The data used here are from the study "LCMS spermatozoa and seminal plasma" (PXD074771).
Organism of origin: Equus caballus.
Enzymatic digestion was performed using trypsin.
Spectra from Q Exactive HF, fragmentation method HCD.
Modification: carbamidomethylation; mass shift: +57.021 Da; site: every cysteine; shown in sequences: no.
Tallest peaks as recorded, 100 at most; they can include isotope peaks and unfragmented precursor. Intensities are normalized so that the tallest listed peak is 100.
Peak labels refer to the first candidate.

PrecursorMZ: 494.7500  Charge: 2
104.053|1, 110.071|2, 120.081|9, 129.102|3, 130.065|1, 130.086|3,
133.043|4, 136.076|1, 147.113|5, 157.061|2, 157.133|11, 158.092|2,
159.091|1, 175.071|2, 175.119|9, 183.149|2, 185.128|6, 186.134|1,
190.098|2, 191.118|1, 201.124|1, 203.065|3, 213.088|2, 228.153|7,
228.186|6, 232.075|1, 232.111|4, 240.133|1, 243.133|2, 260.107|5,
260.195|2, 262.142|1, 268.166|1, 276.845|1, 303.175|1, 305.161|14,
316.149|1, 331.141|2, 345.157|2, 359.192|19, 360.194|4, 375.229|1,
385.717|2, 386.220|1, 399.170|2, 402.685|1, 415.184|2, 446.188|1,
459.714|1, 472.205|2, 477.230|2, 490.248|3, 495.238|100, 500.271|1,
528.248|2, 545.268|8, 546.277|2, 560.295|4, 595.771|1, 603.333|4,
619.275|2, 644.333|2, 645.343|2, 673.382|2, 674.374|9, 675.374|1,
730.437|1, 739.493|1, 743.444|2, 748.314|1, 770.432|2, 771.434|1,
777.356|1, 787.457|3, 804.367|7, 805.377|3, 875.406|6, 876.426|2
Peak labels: y1-H2O (129.10) | y1-NH3 (130.09) | immonium C(cam) (133.04) | y1 (147.11) | a2 (157.13) | immonium W (159.09) | b2 (185.13) | y2 (262.14) | internal ACV (331.14) | b3 (345.16) | y3 (359.19) | y3 M+1 (360.19) | y6++ (402.69) | y4-NH3 (528.25) | y4 (545.27) | y5 (644.33) | y6 (804.37) | y6 M+1 (805.38) | y7 (875.41)
Candidate: LACVWPDK (0.99)
PTMs: only the fixed ones
Precursor mass error: +0.7 ppm
Matched intensity: 27%
Species: Equus caballus
Neutral mass: 987.485 Da
Stretches of unproven order: none